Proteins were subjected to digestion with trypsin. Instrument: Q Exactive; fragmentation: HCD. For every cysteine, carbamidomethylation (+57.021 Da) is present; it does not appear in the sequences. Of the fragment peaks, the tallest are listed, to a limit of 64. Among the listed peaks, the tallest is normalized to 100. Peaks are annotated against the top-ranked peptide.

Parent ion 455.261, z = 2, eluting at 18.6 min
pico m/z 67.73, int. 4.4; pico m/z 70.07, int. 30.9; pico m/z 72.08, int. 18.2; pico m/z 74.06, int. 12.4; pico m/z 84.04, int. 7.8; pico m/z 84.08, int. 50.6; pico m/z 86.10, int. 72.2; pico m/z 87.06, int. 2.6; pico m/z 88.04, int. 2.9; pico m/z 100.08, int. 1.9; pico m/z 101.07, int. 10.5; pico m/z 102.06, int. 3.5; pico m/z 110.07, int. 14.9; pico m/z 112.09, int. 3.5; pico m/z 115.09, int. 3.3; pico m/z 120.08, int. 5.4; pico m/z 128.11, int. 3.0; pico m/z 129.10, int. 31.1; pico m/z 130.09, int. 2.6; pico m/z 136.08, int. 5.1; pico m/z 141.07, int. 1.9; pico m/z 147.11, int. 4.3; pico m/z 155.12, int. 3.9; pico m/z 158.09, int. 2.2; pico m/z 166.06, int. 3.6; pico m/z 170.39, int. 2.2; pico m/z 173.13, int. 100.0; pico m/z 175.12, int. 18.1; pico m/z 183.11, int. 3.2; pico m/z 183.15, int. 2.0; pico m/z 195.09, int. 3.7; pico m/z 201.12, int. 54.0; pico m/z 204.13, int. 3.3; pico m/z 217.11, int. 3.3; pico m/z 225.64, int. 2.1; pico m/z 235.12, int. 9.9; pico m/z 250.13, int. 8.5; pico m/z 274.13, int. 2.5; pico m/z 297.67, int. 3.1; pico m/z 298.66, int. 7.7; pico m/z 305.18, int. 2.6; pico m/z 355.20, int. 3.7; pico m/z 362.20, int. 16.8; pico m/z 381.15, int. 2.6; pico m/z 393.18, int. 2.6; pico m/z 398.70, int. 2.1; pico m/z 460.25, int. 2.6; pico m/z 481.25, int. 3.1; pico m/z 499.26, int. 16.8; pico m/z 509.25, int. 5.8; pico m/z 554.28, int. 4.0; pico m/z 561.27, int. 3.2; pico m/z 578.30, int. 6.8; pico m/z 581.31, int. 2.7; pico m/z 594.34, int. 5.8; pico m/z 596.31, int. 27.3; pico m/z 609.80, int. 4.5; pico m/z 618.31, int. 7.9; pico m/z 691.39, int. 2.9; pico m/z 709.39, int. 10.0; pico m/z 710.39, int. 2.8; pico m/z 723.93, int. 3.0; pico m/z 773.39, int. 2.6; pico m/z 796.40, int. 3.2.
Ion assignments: 147.11 -> y1+; 204.13 -> y2+; 305.18 -> y3+; 362.20 -> y4+; 499.26 -> y5+; 250.13 -> y5++; 596.31 -> y6+; 298.66 -> y6++; 709.39 -> y7+; 355.20 -> y7++; 201.12 -> b2+; 129.10 -> y1-H2O+; 130.09 -> y1-NH3+; 481.25 -> y5-H2O+; 578.30 -> y6-H2O+; 691.39 -> y7-H2O+; 183.11 -> b2-H2O+; 74.06 -> a1+; 173.13 -> a2+; 195.09 -> int(HG); 235.12 -> int(PH); 393.18 -> int(PHGT); 70.07 -> Imm-P; 72.08 -> Imm-V; 84.08 -> Imm-K-NH3; 86.10 -> Imm-L/I; 110.07 -> Imm-H
Assignment: TVLPHGTGK [near certain, 99%]
Modified residues: none
Chemical formula: C40H68N12O12
Order taken from the database: T1-V2